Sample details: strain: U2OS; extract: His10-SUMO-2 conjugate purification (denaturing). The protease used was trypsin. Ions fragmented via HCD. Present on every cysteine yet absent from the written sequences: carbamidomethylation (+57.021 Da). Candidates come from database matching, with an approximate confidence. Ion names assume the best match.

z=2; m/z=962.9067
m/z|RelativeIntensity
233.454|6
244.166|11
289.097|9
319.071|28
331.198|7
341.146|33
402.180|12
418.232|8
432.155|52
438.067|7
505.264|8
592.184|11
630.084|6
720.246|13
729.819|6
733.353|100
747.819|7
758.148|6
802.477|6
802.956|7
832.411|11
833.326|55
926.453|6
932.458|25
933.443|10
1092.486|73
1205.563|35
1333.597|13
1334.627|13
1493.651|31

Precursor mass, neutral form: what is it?
That works out to 1923.799 Da: (m/z − 1.00728) × 2.

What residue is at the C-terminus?
Lysine (K).

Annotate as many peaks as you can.
- 244.166: y(2)
- 289.097: internal CQ
- 319.071: b(2)
- 331.198: y(3)
- 402.180: internal LCQ
- 418.232: y(4)
- 432.155: b(3)
- 505.264: y(5)
- 592.184: b(4)
- 720.246: b(5)
- 733.353: y(7)
- 833.326: b(6)
- 932.458: y(9)
- 1092.486: y(10)
- 1205.563: y(11)
- 1493.651: y(13)

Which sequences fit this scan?
- [Carbamyl]-DCLCQLCAQPMSSSPK - very high

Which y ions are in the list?
y2, y3, y4, y5, y7, y9, y10, y11 and y13.